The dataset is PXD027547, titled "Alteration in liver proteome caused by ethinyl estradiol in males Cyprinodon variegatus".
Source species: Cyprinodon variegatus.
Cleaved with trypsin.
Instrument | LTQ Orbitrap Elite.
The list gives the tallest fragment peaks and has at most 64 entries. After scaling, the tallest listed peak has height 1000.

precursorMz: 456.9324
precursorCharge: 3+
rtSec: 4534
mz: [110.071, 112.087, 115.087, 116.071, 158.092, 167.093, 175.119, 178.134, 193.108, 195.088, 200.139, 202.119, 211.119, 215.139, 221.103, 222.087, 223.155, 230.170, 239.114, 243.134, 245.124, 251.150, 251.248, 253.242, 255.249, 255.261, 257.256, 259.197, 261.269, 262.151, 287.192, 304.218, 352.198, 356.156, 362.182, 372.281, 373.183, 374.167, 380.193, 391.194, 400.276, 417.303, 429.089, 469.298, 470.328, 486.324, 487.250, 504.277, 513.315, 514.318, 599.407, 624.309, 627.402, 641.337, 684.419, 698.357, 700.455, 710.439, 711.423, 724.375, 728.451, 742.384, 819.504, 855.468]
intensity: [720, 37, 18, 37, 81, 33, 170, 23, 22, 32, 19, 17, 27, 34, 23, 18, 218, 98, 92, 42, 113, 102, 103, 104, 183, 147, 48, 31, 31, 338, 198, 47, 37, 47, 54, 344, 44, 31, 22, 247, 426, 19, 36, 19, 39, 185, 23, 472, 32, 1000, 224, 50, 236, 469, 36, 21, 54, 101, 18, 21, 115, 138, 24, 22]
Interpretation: [TMT6plex]-GINLTHIESR 0.99
Mods: a TMT 6/10/11-plex tag on the N-terminus
Chemical formula: C56[13C]4H102N17[15N]O18
Intensity explained: 85%
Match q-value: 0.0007
Source protein: Phenylalanine-4-hydroxylase (A0A3Q2D4E9)
Species: Cyprinodon variegatus
Peak labels: b3 514.318 | Imm-H 110.071 | y4 504.277 | y5 641.337 | b2 400.276 | a2 372.281 | y2 262.151 | y3 391.194 | b4 627.402 | a4 599.407 | int HI-CO 223.155 | b1 287.192 | a3 486.324 | y1 175.119 | y6 742.384 | b5 728.451 | y2-NH3 245.124 | int HI 251.150 | b5-H2O 710.439 | whole tag 230.170 | int TH 239.114 | y1-NH3 158.092 | a5 700.455 | int HIE-H2O 362.182 | y5-NH3 624.309 | y3-H2O 373.183 | int IE 243.134 | int LTH 352.198 | Imm-R-NH3 112.087 | int LT 215.139 | a1 259.197 | y3-NH3 374.167 | int TH-CO 211.119 | y4-NH3 487.250 | int TH-H2O 221.103 | int HIE 380.193 | y7 855.468 | y6-H2O 724.375 | b5-NH3 711.423